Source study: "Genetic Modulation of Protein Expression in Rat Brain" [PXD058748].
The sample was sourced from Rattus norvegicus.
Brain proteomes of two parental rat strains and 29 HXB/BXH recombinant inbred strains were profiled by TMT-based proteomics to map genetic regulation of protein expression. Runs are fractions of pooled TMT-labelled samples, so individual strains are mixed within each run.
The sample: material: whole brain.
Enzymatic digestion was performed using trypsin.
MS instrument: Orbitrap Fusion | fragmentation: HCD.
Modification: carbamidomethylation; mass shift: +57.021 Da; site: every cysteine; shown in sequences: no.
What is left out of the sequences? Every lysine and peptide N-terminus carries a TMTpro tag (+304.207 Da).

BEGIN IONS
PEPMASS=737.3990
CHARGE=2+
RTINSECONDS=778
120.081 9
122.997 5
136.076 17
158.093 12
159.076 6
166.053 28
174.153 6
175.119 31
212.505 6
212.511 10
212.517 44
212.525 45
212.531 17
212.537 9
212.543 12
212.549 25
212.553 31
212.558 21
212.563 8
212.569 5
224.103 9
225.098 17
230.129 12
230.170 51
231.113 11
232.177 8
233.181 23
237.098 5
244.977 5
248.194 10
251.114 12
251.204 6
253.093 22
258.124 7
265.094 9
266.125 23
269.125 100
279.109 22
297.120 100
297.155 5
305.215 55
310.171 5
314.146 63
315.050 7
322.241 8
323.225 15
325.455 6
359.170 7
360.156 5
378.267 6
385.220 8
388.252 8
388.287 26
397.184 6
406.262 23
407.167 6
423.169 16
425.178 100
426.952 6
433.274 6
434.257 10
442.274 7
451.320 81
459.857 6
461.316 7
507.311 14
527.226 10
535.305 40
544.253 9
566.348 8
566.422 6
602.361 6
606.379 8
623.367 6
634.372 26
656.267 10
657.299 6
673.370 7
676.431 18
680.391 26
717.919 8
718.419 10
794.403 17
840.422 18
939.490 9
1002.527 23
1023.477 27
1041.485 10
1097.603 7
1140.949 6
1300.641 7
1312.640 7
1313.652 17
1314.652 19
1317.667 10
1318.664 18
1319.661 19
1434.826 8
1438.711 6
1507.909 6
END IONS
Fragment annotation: 451.320 -> y1, 305.215 -> tag ion, 535.305 -> b2, 1023.477 -> b7, 634.372 -> b3, 680.391 -> y4, 406.262 -> b1, 840.422 -> y5, 794.403 -> b4, 507.311 -> a2, 939.490 -> y6, 606.379 -> a3, 566.348 -> y2, 378.267 -> a1, 623.367 -> y3
Proposed sequence: TEVCGGDK
Estimated probability: 99%
Formula: C49[13C]14H106N12[15N]4O21S
Explained intensity: 21%
Backbone bonds with an ion: 7 of 7
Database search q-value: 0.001
Species: Rattus norvegicus
Precursor neutral mass: 1472.783 Da